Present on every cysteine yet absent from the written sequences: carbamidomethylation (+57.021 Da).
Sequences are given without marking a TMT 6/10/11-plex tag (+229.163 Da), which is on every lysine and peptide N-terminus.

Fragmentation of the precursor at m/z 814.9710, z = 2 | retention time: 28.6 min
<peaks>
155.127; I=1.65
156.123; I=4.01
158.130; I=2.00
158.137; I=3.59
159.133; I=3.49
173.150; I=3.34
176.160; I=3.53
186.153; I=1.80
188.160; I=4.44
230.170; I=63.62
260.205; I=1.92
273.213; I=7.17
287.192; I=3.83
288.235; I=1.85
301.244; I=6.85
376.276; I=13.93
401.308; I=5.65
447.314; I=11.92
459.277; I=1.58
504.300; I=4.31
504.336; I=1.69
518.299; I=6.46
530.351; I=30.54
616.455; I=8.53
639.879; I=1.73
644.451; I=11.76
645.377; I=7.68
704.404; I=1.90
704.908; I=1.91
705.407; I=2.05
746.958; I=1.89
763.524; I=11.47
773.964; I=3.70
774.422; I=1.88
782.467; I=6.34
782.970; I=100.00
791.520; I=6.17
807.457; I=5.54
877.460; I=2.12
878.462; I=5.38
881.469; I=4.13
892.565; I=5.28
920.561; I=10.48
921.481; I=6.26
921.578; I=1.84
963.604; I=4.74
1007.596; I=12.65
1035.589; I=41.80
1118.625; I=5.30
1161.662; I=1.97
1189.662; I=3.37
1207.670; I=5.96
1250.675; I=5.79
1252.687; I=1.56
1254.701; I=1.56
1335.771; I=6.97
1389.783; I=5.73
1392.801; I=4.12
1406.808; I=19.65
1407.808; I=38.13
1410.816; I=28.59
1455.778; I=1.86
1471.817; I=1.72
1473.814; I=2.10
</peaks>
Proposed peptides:
- GKFEDM(+15.99)AK 99%
Calculated monoisotopic mass: 1627.9212 Da
Intensity explained: 60%
Neutral mass: 1627.927 Da
Residues the ladder does not order: none
Ions assigned: 376.276 y1, 447.314 y2, 287.192 b1, 644.451 b2, 791.520 b3, 920.561 b4, 1035.589 b5, 518.299 b5(2+), 530.351 y3-CH4SO, 645.377 y4-CH4SO, 774.422 y5-CH4SO, 1118.625 b6-CH4SO, 1189.662 b7-CH4SO, 616.455 a2, 763.524 a3, 892.565 a4, 1007.596 a5, 782.970 precursor-CH4SO(2+), 230.170 cleaved tag

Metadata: Sample species: Mus musculus. Gastrocnemius or tibialis anterior lysed in SDC, trypsin digested, TMT 10-plex labeled, high-pH fractionated into 12 fractions; nanoLC (EASY-nLC 1000, C18, 90 min gradient) on Q Exactive HF, HCD. Digested with trypsin. Analysis was carried out on Q Exactive HF.